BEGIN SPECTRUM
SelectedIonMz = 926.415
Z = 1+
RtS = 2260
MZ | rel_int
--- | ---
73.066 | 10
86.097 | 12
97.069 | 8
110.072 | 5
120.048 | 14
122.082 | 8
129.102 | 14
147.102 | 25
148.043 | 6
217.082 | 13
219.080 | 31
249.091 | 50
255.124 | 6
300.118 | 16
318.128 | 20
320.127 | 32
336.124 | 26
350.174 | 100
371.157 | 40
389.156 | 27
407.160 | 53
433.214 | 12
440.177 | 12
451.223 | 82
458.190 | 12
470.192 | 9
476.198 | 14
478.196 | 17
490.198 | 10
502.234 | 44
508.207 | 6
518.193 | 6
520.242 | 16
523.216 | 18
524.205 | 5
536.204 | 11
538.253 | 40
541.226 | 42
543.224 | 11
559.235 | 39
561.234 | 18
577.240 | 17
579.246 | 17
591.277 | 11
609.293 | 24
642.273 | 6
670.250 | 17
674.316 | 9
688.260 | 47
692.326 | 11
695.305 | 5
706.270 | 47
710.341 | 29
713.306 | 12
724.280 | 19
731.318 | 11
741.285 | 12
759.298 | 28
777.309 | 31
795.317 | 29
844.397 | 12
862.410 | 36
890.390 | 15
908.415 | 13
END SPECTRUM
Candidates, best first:
  SETASTM[+15.9949]AL (0.99)
Chemical formula: C36H63N9O17S; Bond coverage: 7 of 8; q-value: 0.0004; Source protein: E3 ubiquitin-protein ligase RNF19A (RNF19A, Q9NV58); Protein's organism: Homo sapiens; Neutral mass: 925.408 Da
Matched peaks: immonium L/I 86.097, b2 217.082, internal M[+15.9949]A 219.080, internal TM[+15.9949] 249.091, b3 318.128, internal TM[+15.9949]A 320.127, internal STM[+15.9949] 336.124, y3 350.174, b4-H2O 371.157, internal ASTM[+15.9949] 407.160, y4-H2O 433.214, y4 451.223, b5-H2O 458.190, b5 476.198, y5-H2O 520.242, y5 538.253, b6-H2O 559.235, b6 577.240, y6-H2O 591.277, y6 609.293, y7-H2O 692.326, b7-H2O 706.270, y7 710.341, b7 724.280, b8-CH4SO 731.318, b8-H2O 777.309, b8 795.317, precursor-CH4SO 862.410

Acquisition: Sample species: Homo sapiens. The peptides went into the measurement without being digested by a protease. Peptides were fragmented with HCD and the spectra were recorded on Q Exactive.